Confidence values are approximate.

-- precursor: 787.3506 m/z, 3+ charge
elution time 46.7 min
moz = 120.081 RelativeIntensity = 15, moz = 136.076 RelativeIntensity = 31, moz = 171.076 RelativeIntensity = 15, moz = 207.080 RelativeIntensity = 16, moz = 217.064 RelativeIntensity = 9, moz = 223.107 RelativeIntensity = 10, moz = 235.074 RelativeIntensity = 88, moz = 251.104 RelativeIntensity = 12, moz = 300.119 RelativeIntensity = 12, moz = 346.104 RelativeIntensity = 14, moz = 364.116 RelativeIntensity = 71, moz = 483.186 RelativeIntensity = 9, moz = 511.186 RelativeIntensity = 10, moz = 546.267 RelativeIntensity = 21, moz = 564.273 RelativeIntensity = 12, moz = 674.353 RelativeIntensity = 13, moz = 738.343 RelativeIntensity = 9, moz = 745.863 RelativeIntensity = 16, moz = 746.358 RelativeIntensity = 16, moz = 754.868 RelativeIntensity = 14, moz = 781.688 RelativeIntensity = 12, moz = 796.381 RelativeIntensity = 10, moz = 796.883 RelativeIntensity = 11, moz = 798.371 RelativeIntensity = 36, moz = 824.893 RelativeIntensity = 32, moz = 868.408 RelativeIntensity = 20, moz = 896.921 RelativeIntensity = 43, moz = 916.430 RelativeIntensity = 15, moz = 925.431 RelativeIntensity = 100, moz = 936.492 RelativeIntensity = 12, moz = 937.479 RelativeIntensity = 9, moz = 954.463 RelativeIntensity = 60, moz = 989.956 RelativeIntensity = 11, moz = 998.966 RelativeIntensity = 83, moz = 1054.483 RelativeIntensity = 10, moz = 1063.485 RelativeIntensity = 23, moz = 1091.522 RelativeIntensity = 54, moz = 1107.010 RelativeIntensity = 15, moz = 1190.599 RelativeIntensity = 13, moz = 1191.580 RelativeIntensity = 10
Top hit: M[Oxidation]SEFGGSGTGGWVHGVSFSASGSR
Conf.: secure
Competing matches: none close
Modifications: oxidation on M1; Chemical formula: C100H146N30O35S; Theoretical neutral mass: 2359.0288 Da; Explained intensity: 86%; Backbone bonds with an ion: 14 of 23; From protein: Actin-related protein 2/3 complex subunit 1A (ARPC1A, Q92747); Species: Homo sapiens; Residues the ladder does not order: G10-W12, G15-V16, S17-F18, S19-R24
Fragment assignments:
moz = 120.081 RelativeIntensity = 15 annotation = imm. F, moz = 136.076 RelativeIntensity = 31 annotation = n/a, moz = 171.076 RelativeIntensity = 15 annotation = b2-CH4SO, moz = 207.080 RelativeIntensity = 16 annotation = a2, moz = 217.064 RelativeIntensity = 9 annotation = b2-H2O, moz = 223.107 RelativeIntensity = 10 annotation = n/a, moz = 235.074 RelativeIntensity = 88 annotation = b2, moz = 251.104 RelativeIntensity = 12 annotation = n/a, moz = 300.119 RelativeIntensity = 12 annotation = b3-CH4SO, moz = 346.104 RelativeIntensity = 14 annotation = b3-H2O, moz = 364.116 RelativeIntensity = 71 annotation = b3, moz = 483.186 RelativeIntensity = 9 annotation = n/a, moz = 511.186 RelativeIntensity = 10 annotation = b4, moz = 546.267 RelativeIntensity = 21 annotation = y11++, moz = 564.273 RelativeIntensity = 12 annotation = y6, moz = 674.353 RelativeIntensity = 13 annotation = n/a, moz = 738.343 RelativeIntensity = 9 annotation = n/a, moz = 745.863 RelativeIntensity = 16 annotation = y15++, moz = 746.358 RelativeIntensity = 16 annotation = y15++ isotope, moz = 754.868 RelativeIntensity = 14 annotation = n/a, moz = 781.688 RelativeIntensity = 12 annotation = n/a, moz = 796.381 RelativeIntensity = 10 annotation = y16++, moz = 796.883 RelativeIntensity = 11 annotation = y16++ isotope, moz = 798.371 RelativeIntensity = 36 annotation = y8, moz = 824.893 RelativeIntensity = 32 annotation = y17++, moz = 868.408 RelativeIntensity = 20 annotation = y18++, moz = 896.921 RelativeIntensity = 43 annotation = y19++, moz = 916.430 RelativeIntensity = 15 annotation = y20-H2O++, moz = 925.431 RelativeIntensity = 100 annotation = y20++, moz = 936.492 RelativeIntensity = 12 annotation = n/a, moz = 937.479 RelativeIntensity = 9 annotation = n/a, moz = 954.463 RelativeIntensity = 60 annotation = y10, moz = 989.956 RelativeIntensity = 11 annotation = y21-H2O++, moz = 998.966 RelativeIntensity = 83 annotation = y21++, moz = 1054.483 RelativeIntensity = 10 annotation = y22-H2O++, moz = 1063.485 RelativeIntensity = 23 annotation = y22++, moz = 1091.522 RelativeIntensity = 54 annotation = y11, moz = 1107.010 RelativeIntensity = 15 annotation = y23++, moz = 1190.599 RelativeIntensity = 13 annotation = y12, moz = 1191.580 RelativeIntensity = 10 annotation = n/a

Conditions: Taxonomy: Homo sapiens. The technique used to fragment the peptides was HCD.